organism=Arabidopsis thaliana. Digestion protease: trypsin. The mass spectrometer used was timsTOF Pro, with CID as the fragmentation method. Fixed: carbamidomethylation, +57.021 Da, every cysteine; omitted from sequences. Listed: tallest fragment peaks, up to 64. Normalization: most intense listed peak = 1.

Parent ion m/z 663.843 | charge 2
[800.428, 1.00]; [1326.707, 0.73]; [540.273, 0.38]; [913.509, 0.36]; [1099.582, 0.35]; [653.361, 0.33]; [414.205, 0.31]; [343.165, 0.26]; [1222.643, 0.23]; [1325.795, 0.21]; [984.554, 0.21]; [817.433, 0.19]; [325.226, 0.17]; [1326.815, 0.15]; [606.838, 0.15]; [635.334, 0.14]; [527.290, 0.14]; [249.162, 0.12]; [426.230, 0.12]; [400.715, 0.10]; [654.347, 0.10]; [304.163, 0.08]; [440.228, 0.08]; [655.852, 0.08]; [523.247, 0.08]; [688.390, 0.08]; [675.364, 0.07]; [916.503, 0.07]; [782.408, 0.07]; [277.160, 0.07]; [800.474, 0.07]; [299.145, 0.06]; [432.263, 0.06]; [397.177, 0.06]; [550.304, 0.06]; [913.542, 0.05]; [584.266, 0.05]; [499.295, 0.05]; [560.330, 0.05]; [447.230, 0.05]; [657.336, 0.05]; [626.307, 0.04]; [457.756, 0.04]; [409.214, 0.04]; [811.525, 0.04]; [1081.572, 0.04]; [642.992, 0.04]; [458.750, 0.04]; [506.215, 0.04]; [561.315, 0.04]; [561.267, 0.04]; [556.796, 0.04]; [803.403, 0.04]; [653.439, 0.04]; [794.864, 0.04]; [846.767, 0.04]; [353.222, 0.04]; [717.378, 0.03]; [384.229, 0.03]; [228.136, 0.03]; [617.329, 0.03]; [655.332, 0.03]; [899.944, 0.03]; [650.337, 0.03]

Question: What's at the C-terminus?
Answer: The residue is arginine (R).

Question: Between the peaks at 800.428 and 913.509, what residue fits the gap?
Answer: The gap equals 113.081 and corresponds to leucine or isoleucine (L/I), which has a residue mass of 113.084.

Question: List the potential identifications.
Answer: NLDAIFINHNR
Est. probability: 0.90

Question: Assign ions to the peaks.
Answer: 426.230 is y3+; 540.273 is y4+; 653.361 is y5+; 800.428 is y6+; 400.715 is y6++; 913.509 is y7+; 984.554 is y8+; 1099.582 is y9+; 606.838 is y10++; 228.136 is b2+; 343.165 is b3+; 414.205 is b4+; 527.290 is b5+; 523.247 is y4-NH3+; 1081.572 is y9-H2O+; 397.177 is b4-NH3+; 657.336 is b6-NH3+; 499.295 is a5+; 1326.707 is p+; 447.230 is DAIF internal

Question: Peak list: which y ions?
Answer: y3, y4, y5, y6, y7, y8, y9 and y10.

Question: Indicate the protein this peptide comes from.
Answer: Leucine-rich repeat extensin-like protein 4 (LRX4, Q9LHF1), residues 218 to 228; number of other genes with the same peptide: 4.

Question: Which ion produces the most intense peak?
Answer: The ion observed at m/z 800.428 is y6+. It represents the last 6 residues (FINHNR), charge 1+.